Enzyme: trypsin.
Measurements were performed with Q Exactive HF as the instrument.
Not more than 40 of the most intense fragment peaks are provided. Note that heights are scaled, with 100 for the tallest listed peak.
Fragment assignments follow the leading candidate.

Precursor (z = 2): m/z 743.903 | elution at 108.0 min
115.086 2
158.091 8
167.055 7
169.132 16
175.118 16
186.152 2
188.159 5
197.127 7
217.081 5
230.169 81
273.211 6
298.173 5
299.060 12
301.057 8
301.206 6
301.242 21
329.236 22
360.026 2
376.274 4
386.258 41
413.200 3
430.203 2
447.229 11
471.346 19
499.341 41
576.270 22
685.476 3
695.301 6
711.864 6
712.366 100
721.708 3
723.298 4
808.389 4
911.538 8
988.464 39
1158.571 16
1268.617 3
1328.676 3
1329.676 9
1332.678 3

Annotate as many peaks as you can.
175.12  y1
447.23  y4
576.27  y5
988.46  y9
1158.57  y11
329.24  b1
386.26  b2
499.34  b3
911.54  b7
158.09  y1-NH3
430.20  y4-NH3
301.24  a1
471.35  a3
169.13  internal PV-CO
197.13  internal PV
217.08  internal TD
298.17  internal PVT
413.20  internal PVTD
230.17  intact tag

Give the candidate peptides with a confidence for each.
(+229.16)-VGIPVTDENGTR (almost certain)

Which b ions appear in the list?
b1, b2, b3 and b7.

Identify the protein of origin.
Sideroflexin-1 (Sfxn1, Q99JR1, Mus musculus), residues 203 to 214 (not unique: other genes encoding it, 1).

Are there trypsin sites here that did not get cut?
No.